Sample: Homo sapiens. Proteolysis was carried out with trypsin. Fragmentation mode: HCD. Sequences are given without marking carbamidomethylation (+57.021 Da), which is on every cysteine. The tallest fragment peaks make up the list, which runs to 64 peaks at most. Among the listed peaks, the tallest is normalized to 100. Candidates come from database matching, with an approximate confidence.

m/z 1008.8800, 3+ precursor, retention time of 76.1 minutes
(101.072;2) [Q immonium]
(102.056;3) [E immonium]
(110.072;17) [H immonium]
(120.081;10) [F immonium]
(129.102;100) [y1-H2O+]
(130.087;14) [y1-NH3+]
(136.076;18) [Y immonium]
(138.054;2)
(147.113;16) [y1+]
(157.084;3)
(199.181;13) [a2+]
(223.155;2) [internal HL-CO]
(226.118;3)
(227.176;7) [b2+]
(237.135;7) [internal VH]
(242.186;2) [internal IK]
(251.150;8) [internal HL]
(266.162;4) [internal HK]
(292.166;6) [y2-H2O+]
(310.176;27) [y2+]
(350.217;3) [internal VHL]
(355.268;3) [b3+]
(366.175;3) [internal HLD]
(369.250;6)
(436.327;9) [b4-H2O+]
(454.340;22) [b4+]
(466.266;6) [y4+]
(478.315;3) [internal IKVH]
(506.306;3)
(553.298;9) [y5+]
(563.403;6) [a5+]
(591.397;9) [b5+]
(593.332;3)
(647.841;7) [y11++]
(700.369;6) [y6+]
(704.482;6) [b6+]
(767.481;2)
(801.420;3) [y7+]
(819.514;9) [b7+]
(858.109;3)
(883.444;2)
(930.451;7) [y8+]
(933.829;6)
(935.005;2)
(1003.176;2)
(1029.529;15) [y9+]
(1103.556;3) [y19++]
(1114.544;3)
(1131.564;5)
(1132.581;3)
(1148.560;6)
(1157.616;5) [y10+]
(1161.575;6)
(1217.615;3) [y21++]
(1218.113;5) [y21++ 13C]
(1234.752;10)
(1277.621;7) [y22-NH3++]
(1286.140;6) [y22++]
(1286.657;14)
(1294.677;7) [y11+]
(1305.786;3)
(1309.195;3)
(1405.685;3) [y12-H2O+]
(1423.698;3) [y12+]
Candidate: LIKVHLDKAQQNNVEHKVETFSGVYK (99%)
Formula: C136H218N38O40
Calculated mass: 3023.6193 Da
Bonds covered: 17 of 25
Species: Homo sapiens
Stretches of unproven order: K8-V14, G23-V24